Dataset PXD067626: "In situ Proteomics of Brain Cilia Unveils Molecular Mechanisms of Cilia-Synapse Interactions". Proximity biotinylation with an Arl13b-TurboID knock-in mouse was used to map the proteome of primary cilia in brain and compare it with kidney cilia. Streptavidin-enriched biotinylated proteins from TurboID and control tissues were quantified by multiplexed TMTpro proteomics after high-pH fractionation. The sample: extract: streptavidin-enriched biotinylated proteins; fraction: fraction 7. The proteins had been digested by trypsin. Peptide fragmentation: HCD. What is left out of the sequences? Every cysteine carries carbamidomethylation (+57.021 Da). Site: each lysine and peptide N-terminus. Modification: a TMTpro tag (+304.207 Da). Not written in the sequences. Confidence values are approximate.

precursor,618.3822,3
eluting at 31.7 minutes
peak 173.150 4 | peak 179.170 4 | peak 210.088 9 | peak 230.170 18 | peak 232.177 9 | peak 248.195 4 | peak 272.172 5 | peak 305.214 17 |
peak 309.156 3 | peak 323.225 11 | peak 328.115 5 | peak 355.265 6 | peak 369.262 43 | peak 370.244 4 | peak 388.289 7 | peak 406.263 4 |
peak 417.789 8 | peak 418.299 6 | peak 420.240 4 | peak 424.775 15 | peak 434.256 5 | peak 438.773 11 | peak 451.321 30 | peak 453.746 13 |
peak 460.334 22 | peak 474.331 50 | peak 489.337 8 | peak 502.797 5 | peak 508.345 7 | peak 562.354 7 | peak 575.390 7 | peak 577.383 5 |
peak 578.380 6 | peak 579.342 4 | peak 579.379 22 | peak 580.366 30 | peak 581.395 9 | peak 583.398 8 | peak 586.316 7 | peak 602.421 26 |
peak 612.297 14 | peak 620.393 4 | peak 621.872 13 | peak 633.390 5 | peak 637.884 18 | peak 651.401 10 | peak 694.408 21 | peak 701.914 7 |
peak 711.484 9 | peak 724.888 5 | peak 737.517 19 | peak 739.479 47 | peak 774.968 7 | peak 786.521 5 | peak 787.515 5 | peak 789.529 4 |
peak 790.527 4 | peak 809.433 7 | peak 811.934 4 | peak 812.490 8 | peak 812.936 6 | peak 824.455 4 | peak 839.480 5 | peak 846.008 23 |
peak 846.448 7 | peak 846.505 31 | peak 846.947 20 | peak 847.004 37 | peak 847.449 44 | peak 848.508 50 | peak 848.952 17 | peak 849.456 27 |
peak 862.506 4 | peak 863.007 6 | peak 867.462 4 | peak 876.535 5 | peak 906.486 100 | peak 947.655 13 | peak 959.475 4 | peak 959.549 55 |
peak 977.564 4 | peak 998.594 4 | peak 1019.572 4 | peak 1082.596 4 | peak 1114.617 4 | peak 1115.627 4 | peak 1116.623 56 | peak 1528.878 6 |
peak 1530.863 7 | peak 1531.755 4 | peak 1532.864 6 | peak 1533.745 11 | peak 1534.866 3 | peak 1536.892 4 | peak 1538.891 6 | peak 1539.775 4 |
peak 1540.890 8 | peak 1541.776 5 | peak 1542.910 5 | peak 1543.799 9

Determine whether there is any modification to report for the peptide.
The answer is no.

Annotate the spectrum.
y1 at 451.321; y2 at 579.379; y3 at 694.408; y4 at 809.433; y5 at 906.486; y5²⁺ at 453.746; y6 at 1019.572; y7 at 1116.623; b1 at 737.517; b1²⁺ at 369.262; b2²⁺ at 417.789; b3 at 947.655; b3²⁺ at 474.331; b5²⁺ at 580.366; b6²⁺ at 637.884; b7²⁺ at 701.914; y2-NH3 at 562.354; int PDD at 328.115; tag ion at 305.214

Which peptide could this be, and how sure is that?
KPIPDDQK
Confidence: confident, 99%
Also possible: none in contention

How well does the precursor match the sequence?
Referenced to the computed m/z of 618.3819, the error is +0.4 ppm.

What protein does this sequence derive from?
Protein piccolo (Pclo, Q9QYX7), residues 1176 to 1183.

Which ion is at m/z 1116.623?
m/z 1116.623, ion y7, the last 7 residues (PIPDDQK), charge 1+.